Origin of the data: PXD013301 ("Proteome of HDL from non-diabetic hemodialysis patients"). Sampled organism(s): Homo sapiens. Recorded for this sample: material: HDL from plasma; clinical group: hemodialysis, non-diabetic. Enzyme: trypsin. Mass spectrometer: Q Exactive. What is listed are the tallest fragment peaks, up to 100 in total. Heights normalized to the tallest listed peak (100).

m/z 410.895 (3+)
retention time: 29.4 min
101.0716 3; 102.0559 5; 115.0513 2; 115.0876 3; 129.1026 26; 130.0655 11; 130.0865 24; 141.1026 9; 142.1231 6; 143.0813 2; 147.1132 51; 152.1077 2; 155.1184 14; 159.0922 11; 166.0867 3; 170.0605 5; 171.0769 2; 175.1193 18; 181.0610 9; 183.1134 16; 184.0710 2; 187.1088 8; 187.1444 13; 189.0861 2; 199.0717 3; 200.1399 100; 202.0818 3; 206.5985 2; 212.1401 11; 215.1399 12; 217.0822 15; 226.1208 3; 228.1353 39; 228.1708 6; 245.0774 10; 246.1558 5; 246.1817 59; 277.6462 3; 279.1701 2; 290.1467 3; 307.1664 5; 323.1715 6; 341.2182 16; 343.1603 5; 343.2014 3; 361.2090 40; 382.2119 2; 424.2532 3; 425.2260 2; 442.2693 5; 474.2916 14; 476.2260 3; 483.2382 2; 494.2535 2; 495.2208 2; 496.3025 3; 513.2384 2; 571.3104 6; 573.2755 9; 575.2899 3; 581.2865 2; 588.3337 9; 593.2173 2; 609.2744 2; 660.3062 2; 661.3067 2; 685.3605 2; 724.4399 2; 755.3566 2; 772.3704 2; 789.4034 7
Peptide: NILTSNNIDVK
Confidence: 99%
Could also be: n/a
Calculated mass: 1229.6616 Da
Matched intensity: 65%
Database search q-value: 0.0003
Protein match: Apolipoprotein D (APOD, P05090)
Organism: Homo sapiens
What each peak is: y1-H2O (129.1026), y1-NH3 (130.0865), y1 (147.1132), int(TS-H2O) (171.0769), int(SN-H2O) (184.0710), int(LT-CO) (187.1444), int(TS) (189.0861), a2 (200.1399), int(SN) (202.0818), int(LT) (215.1399), b2 (228.1353), y2-H2O (228.1708), y2 (246.1817), b3 (341.2182), int(NID) (343.1603), y3-H2O (343.2014), y3 (361.2090), b4-H2O (424.2532), b4 (442.2693), y4 (474.2916), y5-NH3 (571.3104), y5 (588.3337), y6-NH3 (685.3605), y7 (789.4034)